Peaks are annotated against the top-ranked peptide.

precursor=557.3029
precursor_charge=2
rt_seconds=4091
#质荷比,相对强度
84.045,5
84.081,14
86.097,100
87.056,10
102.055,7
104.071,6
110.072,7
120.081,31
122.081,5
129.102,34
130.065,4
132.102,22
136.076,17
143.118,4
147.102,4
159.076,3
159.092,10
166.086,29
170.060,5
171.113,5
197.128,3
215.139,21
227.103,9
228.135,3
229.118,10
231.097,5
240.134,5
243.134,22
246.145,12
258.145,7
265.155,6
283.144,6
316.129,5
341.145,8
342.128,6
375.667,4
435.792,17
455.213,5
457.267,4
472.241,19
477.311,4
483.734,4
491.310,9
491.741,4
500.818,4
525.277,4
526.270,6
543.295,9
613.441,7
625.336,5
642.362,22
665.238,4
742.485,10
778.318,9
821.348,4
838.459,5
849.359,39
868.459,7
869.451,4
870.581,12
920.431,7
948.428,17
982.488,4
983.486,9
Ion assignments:
132.102 → y1 +L
246.145 → y2 +N
472.241 → y4 +PE
316.129 → b2 +WE
543.295 → b4 +KV
642.362 → b5 +V
868.459 → b7 +PE
228.135 → y2-H2O
229.118 → y2-NH3
455.213 → y4-NH3
525.277 → b4-H2O
526.270 → b4-NH3
625.336 → b5-NH3
341.145 → internal PEN
84.045 → E-H2O immonium
84.081 → K-NH3 immonium
86.097 → L/I immonium
87.056 → N immonium
102.055 → E immonium
159.092 → W immonium
Leading candidate: WEKVVPENL
Confidence in the match: 0.99
Modifications: none; Chemical formula: C52H80N12O15; Intensity explained: 40%; Bonds covered: 5 of 8

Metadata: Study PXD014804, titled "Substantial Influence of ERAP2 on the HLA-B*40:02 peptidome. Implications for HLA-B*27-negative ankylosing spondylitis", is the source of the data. Source organism: Homo sapiens. Sample details: strain: HMy2.C1R transfected with HLA-B*40:02; material: B lymphoblastoid cells; extract: HLA class I-bound peptides (W6/32 immunoaffinity, acid elution). Take into account that no protease digestion was applied to these peptides. Acquired on Q Exactive with HCD.